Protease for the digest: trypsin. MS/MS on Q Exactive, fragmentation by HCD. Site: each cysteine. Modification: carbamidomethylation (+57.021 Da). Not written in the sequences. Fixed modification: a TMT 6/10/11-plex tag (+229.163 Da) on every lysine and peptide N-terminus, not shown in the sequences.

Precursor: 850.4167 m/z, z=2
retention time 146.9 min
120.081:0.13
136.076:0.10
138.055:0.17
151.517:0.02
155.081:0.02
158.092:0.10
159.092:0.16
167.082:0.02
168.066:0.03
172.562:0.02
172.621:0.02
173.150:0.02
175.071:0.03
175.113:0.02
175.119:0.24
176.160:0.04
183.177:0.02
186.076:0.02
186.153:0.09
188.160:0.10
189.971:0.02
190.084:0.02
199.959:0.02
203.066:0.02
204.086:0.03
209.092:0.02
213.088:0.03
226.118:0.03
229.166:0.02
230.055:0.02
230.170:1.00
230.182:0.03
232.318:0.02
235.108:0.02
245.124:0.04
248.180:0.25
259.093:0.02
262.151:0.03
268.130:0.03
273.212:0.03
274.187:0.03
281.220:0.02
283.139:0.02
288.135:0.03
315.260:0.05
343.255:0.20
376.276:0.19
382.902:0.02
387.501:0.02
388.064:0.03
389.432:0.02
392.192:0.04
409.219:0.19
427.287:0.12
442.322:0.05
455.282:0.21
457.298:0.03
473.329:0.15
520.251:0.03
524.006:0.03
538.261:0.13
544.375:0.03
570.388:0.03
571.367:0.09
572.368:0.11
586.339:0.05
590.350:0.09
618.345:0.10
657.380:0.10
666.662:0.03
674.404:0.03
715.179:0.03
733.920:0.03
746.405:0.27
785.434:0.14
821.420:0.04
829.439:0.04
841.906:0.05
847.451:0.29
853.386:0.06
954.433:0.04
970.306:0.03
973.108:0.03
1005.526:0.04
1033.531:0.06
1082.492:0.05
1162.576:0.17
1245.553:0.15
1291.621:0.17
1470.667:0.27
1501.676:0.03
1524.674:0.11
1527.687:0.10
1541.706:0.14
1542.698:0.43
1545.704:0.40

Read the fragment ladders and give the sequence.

For precursor m/z 850.4167 and charge 2+: neutral mass 1698.819 Da.

We read the y series from the C-terminus, starting from water plus a proton (19.018):
y1 175.119: +156.101 = R
y2 262.151: +87.032 = S
y3 409.219: +147.068 = F
y4 538.261: +129.042 = E
y6 853.386: +315.125 = a gap that could be E + W
y7 954.433: +101.047 = T
y8 1082.492: +128.059 = Q
y9 1245.553: +163.061 = Y
Interval from the last y ion to the full peptide (MH+): 454.27 = a gap that could be P + Q, after taking off the terminal +229.16

Reading the b ions from the N-terminus, with a proton (1.007) as the start:
b2 455.282: +454.275 = a gap that could be P + Q, after taking off the terminal +229.16
b3 618.345: +163.063 = Y
b4 746.405: +128.060 = Q
b5 847.451: +101.046 = T
b6 1033.531: +186.080 = W
b7 1162.576: +129.045 = E
b8 1291.621: +129.045 = E
MH+ less water exceeds the last b ion by 390.19, corresponding to a gap of unknown composition

Together the steps give [gap 454.275]YQTWEEFSR, with each open stretch written as its mass.

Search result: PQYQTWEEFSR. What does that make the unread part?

The gap of 454.275 is [TMT6plex]-PQ, calculated 454.274.
Peptide mass: 1698.820 Da (calculated).

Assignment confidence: 0.99
Peak annotations:
m/z 175.119: y1
m/z 262.151: y2
m/z 409.219: y3
m/z 538.261: y4
m/z 853.386: y6
m/z 954.433: y7
m/z 1082.492: y8
m/z 1245.553: y9
m/z 455.282: b2
m/z 618.345: b3
m/z 746.405: b4
m/z 847.451: b5
m/z 1033.531: b6
m/z 1162.576: b7
m/z 1291.621: b8
m/z 158.092: y1-NH3
m/z 245.124: y2-NH3
m/z 392.192: y3-NH3
m/z 520.251: y4-H2O
m/z 829.439: b5-H2O
m/z 427.287: a2
m/z 590.350: a3
m/z 841.906: precursor-NH3++
m/z 120.081: F immonium
m/z 136.076: Y immonium
m/z 159.092: W immonium
m/z 230.170: cleaved tag